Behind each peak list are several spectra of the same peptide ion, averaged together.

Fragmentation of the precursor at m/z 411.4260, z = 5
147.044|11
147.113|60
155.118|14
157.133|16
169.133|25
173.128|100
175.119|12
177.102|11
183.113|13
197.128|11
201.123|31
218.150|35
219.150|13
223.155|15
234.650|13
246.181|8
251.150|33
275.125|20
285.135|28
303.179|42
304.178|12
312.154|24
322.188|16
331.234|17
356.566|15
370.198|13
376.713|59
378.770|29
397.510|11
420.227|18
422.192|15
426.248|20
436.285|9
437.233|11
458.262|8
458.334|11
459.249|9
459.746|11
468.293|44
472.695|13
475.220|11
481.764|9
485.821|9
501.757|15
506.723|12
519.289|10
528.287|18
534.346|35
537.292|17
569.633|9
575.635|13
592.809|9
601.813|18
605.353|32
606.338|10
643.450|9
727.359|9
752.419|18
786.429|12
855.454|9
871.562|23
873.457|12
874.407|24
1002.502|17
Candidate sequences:
- TVKEAIRMGSEVFHHLAK - confident
Mods: none | Elemental formula: C91H149N27O25S | Intensity explained: 58% | Protein match: Enolase (eno, P0A6P9) | Organism: Escherichia coli | Stretches of unproven order: T1-V2, A5-S10
Ion assignments:
173.13 → a(2)
147.11 → y(1)
376.71 → y(6)^2
468.29 → y(4)
303.18 → y(5)^2
218.15 → y(2)
251.15 → int(HL)
605.35 → y(5)
201.12 → b(2)
285.14 → int(FH)
426.25 → y(7)^2
275.13 → int(HH)
752.42 → y(6)
528.29 → b(10)-H2O^2
601.81 → b(11)^2
537.29 → b(10)^2
331.23 → y(3)
322.19 → int(HLA)
223.16 → int(HL-CO)
422.19 → int(FHH)
183.11 → b(2)-H2O
234.65 → y(4)^2
575.64 → y(15)^3
219.15 → y(2) 13C
481.76 → y(8)-H2O^2
459.25 → int(HHLA)
592.81 → b(11)-H2O^2
458.26 → b(4)

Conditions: The sample material stems from Escherichia coli. Precursor fragmentation: HCD.